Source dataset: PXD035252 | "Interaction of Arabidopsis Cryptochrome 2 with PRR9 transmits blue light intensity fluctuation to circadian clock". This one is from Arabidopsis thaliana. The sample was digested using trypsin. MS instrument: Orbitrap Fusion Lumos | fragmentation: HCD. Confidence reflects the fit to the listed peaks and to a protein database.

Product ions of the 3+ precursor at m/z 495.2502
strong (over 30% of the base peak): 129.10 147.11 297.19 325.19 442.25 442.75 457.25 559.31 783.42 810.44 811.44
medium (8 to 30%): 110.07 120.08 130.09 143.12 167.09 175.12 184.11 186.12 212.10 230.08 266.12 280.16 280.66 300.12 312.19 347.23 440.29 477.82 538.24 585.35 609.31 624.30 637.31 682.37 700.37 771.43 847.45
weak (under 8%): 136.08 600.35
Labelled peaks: 175.12 -> y1, 457.25 -> y4, 585.35 -> y5, 700.37 -> y6, 847.45 -> y7, 266.12 -> b2, 538.24 -> b5, 637.31 -> b6, 167.09 -> a1, 609.31 -> a6, 110.07 -> imm H, 120.08 -> imm F
Peptide: H[Carbamidomethyl]AASNVFDKPGQR - 60%; alternatively [Carbamidomethyl]-HAASNVFDKPGQR - 10%
The site of the modification is ambiguous.
Neutral mass: 1482.729 Da